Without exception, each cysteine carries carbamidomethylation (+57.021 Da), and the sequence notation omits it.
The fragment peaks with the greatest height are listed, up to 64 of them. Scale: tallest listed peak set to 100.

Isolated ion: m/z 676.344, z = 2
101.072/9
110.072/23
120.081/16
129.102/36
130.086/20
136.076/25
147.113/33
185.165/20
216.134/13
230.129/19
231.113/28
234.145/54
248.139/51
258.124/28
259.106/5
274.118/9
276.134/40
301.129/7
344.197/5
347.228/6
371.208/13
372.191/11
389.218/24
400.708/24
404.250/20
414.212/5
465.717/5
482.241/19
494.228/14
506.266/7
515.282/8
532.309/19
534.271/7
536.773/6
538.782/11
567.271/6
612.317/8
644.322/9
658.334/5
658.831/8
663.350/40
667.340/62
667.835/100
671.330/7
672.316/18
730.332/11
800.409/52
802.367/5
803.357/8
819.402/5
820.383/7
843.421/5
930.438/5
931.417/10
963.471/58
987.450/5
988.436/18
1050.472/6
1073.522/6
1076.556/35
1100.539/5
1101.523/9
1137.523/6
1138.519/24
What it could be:
#1 QFIYHMQGLSK (99%)
Elemental formula: C62H94N16O16S | Intensity explained: 84% | Cleavages seen: 10 of 10 | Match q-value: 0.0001 | From protein: Energy-dependent translational throttle protein EttA (ettA, A0A3G8M7Q9) | Position in protein: 4-14 | Measured neutral mass: 1350.673 Da
Fragment assignments:
a1: 101.072
H immonium: 110.072
F immonium: 120.081
y1-H2O: 129.102
y1-NH3: 130.086
Y immonium: 136.076
y1: 147.113
y2-H2O: 216.134
y2: 234.145
a2: 248.139
b2-H2O: 258.124
b2-NH3: 259.106
b2: 276.134
int. YH: 301.129
y3: 347.228
b3-H2O: 371.208
b3-NH3: 372.191
b3: 389.218
y7++: 400.708
y4: 404.250
int. IYH: 414.212
b7-H2O++: 465.717
y8++: 482.241
b8-H2O++: 494.228
y5-NH3: 515.282
y5: 532.309
b4-H2O: 534.271
y9++: 538.782
y10++: 612.317
y6: 663.350
parent-H2O++: 667.340
parent-NH3++: 667.835
b5-H2O: 671.330
b5-NH3: 672.316
y7: 800.409
b6-H2O: 802.367
b6-NH3: 803.357
b6: 820.383
b7-H2O: 930.438
b7-NH3: 931.417
y8: 963.471
b8-H2O: 987.450
b8-NH3: 988.436
y9: 1076.556
b9-H2O: 1100.539
b9-NH3: 1101.523

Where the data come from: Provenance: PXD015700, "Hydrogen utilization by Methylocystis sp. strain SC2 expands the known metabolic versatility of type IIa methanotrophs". Sample: Methylocystis hydrogenophila. Experimental condition: strain: SC2; material: cells. Proteolytic enzyme: trypsin. The experiment used Q Exactive as its mass spectrometer.